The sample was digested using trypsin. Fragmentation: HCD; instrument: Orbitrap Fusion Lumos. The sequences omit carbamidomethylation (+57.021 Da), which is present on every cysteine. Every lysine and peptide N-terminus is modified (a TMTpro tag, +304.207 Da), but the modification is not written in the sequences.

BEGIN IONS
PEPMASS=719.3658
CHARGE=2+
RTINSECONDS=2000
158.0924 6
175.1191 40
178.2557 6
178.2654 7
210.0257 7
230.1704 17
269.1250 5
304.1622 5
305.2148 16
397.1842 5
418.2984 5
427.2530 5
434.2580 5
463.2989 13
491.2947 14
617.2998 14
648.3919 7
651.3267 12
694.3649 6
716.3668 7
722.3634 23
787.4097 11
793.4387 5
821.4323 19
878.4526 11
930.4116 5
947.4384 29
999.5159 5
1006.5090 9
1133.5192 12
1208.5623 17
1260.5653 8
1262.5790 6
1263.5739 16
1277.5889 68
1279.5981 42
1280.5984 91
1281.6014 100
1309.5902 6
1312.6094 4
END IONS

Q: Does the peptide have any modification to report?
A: Nope.

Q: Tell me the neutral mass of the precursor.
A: (m/z − 1.00728) × 2 = 1436.717 Da.

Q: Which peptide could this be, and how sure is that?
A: WCAVGQQER, 0.99

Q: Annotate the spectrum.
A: 158.0924 y1-NH3, 175.1191 y1, 304.1622 y2, 305.2148 whole tag, 463.2989 a1, 491.2947 b1, 617.2998 y5, 651.3267 b2, 694.3649 a3, 716.3668 y6, 722.3634 b3, 787.4097 y7, 793.4387 a4, 821.4323 b4, 878.4526 b5, 930.4116 y8-NH3, 947.4384 y8, 1006.5090 b6